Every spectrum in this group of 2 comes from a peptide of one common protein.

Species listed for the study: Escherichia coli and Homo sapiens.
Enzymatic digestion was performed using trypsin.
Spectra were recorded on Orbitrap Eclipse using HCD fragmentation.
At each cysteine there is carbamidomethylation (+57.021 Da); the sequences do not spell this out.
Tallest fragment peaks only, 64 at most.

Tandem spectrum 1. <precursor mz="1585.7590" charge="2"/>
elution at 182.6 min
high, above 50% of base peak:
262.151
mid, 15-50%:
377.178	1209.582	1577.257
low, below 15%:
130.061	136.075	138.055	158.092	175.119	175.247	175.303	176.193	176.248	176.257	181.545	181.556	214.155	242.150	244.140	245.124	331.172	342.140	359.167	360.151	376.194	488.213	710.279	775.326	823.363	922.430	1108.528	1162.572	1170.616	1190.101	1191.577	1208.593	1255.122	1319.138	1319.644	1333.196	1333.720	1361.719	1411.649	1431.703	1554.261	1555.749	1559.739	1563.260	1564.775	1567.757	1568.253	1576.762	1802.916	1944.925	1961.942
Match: QLYEEEIRELQSQISDTSVVLSMDN(deam)SR
Conf.: very strong
Assigned peaks:
mz,ion
136.075,Y immonium
158.092,y1-NH3
175.119,y1
214.155,a2
242.150,b2
244.140,y2-H2O
245.124,y2-NH3
262.151,y2
359.167,y3-H2O
360.151,y3-NH3
377.178,y3
710.279,y6
823.363,y7
922.430,y8
1108.528,y10
1190.101,y21++
1191.577,y11-H2O
1209.582,y11
1319.138,y23++
1319.644,y23++ isotope
1411.649,y13
1431.703,b11
1576.762,precursor-H2O++
1577.257,precursor-NH3++
1944.925,b16-NH3
1961.942,b16

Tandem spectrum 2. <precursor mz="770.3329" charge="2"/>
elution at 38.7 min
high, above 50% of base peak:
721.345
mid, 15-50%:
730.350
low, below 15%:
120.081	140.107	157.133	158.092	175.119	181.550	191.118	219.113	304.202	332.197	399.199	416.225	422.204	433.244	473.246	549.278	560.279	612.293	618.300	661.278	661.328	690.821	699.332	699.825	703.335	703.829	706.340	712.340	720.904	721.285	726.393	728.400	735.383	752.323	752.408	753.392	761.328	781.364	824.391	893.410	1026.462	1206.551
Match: AFSSRS(ph)YTSGPGSR
Conf.: strong
Assigned peaks:
mz,ion
120.081,F immonium
158.092,y1-NH3
175.119,y1
191.118,a2
219.113,b2
399.199,y4-NH3
416.225,y4
473.246,y5
549.278,b5
560.279,y6
612.293,y12-H3PO4++
618.300,b6-H3PO4
661.278,y12++
661.328,y7
721.345,precursor-H3PO4++
761.328,precursor-H2O++
781.364,b7-H3PO4
824.391,y8
893.410,y9-H3PO4
1026.462,b10-H3PO4

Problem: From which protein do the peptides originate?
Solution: Keratin, type II cytoskeletal 8 (KRT8, P05787, Homo sapiens).

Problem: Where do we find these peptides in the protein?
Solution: AFSSRSYTSGPGSR (19-32), QLYEEEIRELQSQISDTSVVLSMDNSR (226-252).

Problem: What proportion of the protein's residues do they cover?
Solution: Covered: 41 of 483 residues = 8%.